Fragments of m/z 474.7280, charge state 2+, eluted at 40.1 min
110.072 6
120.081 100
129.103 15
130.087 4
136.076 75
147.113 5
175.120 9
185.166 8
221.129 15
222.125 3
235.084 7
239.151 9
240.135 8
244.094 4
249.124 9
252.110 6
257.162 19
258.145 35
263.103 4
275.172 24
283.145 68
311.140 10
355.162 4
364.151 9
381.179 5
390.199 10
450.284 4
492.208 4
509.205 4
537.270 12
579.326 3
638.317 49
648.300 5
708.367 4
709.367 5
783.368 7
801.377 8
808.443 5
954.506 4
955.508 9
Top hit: FYTFDQK
Posterior probability: 99%
Molecular formula: C46H61N9O13 | Backbone bonds with an ion: 6 of 6 | Precursor neutral mass: 947.441 Da | Order not fixed by the main ion series: none
Explained peaks: 120.081: immonium F; 136.076: immonium Y; 283.145: a2; 638.317: y5; 258.145: y2-NH3; 275.172: y2; 257.162: y2-H2O; 221.129: internal TF-CO; 129.103: y1-H2O; 537.270: y4; 311.140: b2; 390.199: y3; 364.151: internal TFD; 249.124: internal TF; 801.377: y6; 783.368: y6-H2O; 147.113: y1; 244.094: internal DQ; 492.208: internal TFDQ; 130.087: y1-NH3; 263.103: internal FD

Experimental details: The sample material stems from Homo sapiens. The peptide ions were fragmented by HCD.